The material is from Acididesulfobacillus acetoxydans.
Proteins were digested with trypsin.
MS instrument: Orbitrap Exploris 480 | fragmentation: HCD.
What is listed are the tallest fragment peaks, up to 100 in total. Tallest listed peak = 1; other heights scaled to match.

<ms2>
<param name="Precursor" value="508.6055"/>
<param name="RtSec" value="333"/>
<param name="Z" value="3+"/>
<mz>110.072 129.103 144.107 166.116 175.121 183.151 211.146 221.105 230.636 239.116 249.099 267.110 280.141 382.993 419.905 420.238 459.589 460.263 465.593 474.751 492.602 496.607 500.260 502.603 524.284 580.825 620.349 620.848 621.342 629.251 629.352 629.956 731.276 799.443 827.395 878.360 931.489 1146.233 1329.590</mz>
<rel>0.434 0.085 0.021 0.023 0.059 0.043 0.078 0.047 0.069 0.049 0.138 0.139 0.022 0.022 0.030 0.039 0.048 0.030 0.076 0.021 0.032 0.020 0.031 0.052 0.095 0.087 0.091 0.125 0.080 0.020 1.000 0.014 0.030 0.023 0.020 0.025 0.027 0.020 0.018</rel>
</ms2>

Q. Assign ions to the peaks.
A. Imm-H (110.072) | y2 2+ (166.116) | y1 (175.121) | int. PL-CO (183.151) | int. PL (211.146) | y3 2+ (230.636) | a2 (239.116) | b2-H2O (249.099) | b2 (267.110) | y11 3+ (419.905) | y11 3+ isotope (420.238) | y3 (460.263) | y12 3+ (465.593) | y8 2+ (474.751) | p-H2O 3+ (502.603) | y9 2+ (524.284) | y10 2+ (580.825) | y11-H2O 2+ (620.349) | y11-NH3 2+ (620.848) | y11 2+ (629.352) | b9-H2O (931.489)

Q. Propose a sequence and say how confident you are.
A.
#1 (+42.01)-SHPLVSKTGDERR - confident